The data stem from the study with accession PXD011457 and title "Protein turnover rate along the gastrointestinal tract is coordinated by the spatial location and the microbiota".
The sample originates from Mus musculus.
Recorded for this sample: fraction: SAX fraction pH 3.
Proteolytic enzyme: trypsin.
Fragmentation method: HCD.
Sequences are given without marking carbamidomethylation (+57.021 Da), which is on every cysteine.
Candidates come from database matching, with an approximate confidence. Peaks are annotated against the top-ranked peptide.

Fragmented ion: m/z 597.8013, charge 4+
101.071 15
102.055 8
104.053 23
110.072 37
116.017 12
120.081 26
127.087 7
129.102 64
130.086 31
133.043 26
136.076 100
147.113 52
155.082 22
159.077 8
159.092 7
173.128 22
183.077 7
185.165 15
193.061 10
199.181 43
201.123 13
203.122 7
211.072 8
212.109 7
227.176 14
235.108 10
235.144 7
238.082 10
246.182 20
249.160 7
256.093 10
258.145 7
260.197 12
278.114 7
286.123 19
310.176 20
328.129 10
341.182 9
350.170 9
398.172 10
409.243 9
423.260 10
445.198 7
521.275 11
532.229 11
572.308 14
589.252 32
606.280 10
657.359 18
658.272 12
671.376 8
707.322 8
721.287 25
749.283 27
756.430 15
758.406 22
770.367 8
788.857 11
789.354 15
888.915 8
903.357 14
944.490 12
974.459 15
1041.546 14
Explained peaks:
147.113 → y1+ +K
246.182 → y2+ +V
770.367 → y6+
974.459 → y8+ +GF
707.322 → y12++
788.857 → y13++ +Y
888.915 → y15++ +SL
227.176 → b2+ +LL
129.102 → y1-H2O+
130.086 → y1-NH3+
199.181 → a2+
258.145 → internal TGV
101.071 → imm. Q
102.055 → imm. E
110.072 → imm. H
120.081 → imm. F
136.076 → imm. Y
789.354 → y13++ iso1
Best candidate: LLQTGVSLYNTSHGFHEEEVK (90%)
Theoretical neutral mass: 2387.1757 Da
Error: +0.1 ppm
Intensity explained: 44%
Backbone bonds with an ion: 8 of 20
Protein: Ethylmalonyl-CoA decarboxylase (Echdc1, Q9D9V3)
Protein positions: 39-59
Residues whose order the peaks leave open: Q3-V6, S7-L8, N10-H13, G14-F15, H16-E19
Probable co-eluting peptide: RQCSGCPGMVSFYIK (3+), giving y2+ 260.197, y3+ 423.260, b3+ 445.198, b4+ 532.229, b5+ 589.252, y5+ 657.359, b6+ 749.283, y6+ 756.430, b8+ 903.357, y8+ 944.490, y9+ 1041.546